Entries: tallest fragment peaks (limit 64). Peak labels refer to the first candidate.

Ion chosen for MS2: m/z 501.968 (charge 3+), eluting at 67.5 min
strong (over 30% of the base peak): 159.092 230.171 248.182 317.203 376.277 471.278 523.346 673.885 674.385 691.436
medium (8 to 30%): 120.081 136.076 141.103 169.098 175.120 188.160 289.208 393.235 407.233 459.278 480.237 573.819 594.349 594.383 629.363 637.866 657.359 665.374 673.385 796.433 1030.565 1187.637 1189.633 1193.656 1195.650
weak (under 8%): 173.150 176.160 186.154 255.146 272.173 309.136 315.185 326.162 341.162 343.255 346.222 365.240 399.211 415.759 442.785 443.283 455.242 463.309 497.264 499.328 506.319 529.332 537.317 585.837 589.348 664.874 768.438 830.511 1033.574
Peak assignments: [(376.28, "y1"), (523.35, "y2"), (594.38, "y3"), (691.44, "y4"), (346.22, "y4²⁺"), (594.35, "y8²⁺"), (317.20, "b1"), (471.28, "b3"), (657.36, "b4"), (407.23, "b5²⁺"), (506.32, "y2-NH3"), (830.51, "y5-NH3"), (415.76, "y5-NH3²⁺"), (585.84, "y8-NH3²⁺"), (796.43, "b5-NH3"), (289.21, "a1"), (443.28, "a3"), (629.36, "a4"), (141.10, "int PA-CO"), (169.10, "int PA"), (341.16, "int PGW"), (497.26, "int PGWR"), (120.08, "imm. F"), (159.09, "imm. W"), (230.17, "whole tag")]
Peptide call: [TMT6plex]-SPGWRPAFK[TMT6plex] (confident, 99%)
PTMs: a TMT 6/10/11-plex tag on the N-terminus and a TMT 6/10/11-plex tag on K9
Molecular formula: C66[13C]8H112N16[15N]2O15
Monoisotopic mass: 1502.8764 Da
Protein match: Solute carrier family 12 member 2 (Slc12a2, P55012)
Location: 694-702

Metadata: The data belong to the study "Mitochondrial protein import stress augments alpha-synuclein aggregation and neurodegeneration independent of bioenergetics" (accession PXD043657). Taxon: Mus musculus. Experimental condition: material: spinal cord, Triton X-100 insoluble fraction; extract: 0.5% Triton X-100 insoluble fraction. Protease used: trypsin. Instrument: Orbitrap Fusion Lumos.